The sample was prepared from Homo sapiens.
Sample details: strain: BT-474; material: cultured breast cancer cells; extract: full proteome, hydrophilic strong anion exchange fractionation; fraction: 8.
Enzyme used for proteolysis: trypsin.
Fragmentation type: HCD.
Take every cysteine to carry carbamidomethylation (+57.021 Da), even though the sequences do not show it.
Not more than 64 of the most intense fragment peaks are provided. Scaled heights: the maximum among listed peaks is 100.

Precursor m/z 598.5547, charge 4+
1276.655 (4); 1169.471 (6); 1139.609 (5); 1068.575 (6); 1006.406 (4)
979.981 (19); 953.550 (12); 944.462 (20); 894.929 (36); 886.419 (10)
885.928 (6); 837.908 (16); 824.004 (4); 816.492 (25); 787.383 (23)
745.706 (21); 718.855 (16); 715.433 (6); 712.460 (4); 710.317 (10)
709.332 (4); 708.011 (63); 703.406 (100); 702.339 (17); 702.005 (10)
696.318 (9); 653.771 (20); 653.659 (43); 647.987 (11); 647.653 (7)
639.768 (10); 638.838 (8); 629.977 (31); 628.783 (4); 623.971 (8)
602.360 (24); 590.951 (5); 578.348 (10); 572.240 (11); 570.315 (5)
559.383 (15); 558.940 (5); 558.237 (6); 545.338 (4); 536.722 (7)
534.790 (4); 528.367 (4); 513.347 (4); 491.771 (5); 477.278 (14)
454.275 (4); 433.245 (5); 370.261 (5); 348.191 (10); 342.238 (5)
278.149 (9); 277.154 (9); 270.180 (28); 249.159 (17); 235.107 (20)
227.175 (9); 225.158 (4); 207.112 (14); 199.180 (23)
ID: [Carbamyl]-LLYAVNTHCHADHITGSGLLR, 0.99
PTMs: carbamylation on the N-terminus
Theoretical neutral mass: 2390.1913 Da
Species: Homo sapiens
Residues the ladder does not order: S17-L19, L20-R21
Peaks accounted for:
1276.655 (4) (unknown); 1169.471 (6) (unknown); 1139.609 (5) (y11+); 1068.575 (6) (y10+); 1006.406 (4) (unknown)
979.981 (19) (y18++); 953.550 (12) (y9+); 944.462 (20) (y17++); 894.929 (36) (y16++); 886.419 (10) (b15-H2O++)
885.928 (6) (y16-H2O++); 837.908 (16) (y15++); 824.004 (4) (unknown); 816.492 (25) (y8+); 787.383 (23) (y14++)
745.706 (21) (y20+++); 718.855 (16) (y13++); 715.433 (6) (unknown); 712.460 (4) (unknown); 710.317 (10) (unknown)
709.332 (4) (unknown); 708.011 (63) (y19+++); 703.406 (100) (y7+); 702.339 (17) (b19+++ 13C); 702.005 (10) (b19+++)
696.318 (9) (unknown); 653.771 (20) (unknown); 653.659 (43) (y18+++); 647.987 (11) (unknown); 647.653 (7) (unknown)
639.768 (10) (unknown); 638.838 (8) (y12++); 629.977 (31) (y17+++); 628.783 (4) (unknown); 623.971 (8) (unknown)
602.360 (24) (y6+); 590.951 (5) (unknown); 578.348 (10) (unknown); 572.240 (11) (unknown); 570.315 (5) (y11++)
559.383 (15) (unknown); 558.940 (5) (y15+++); 558.237 (6) (unknown); 545.338 (4) (y5+); 536.722 (7) (unknown)
534.790 (4) (y10++); 528.367 (4) (unknown); 513.347 (4) (unknown); 491.771 (5) (unknown); 477.278 (14) (y9++)
454.275 (4) (unknown); 433.245 (5) (b3+); 370.261 (5) (unknown); 348.191 (10) (int LYA); 342.238 (5) (unknown)
278.149 (9) (unknown); 277.154 (9) (int LY); 270.180 (28) (b2+); 249.159 (17) (int LY-CO); 235.107 (20) (int YA)
227.175 (9) (int LL); 225.158 (4) (unknown); 207.112 (14) (int YA-CO); 199.180 (23) (int LL-CO)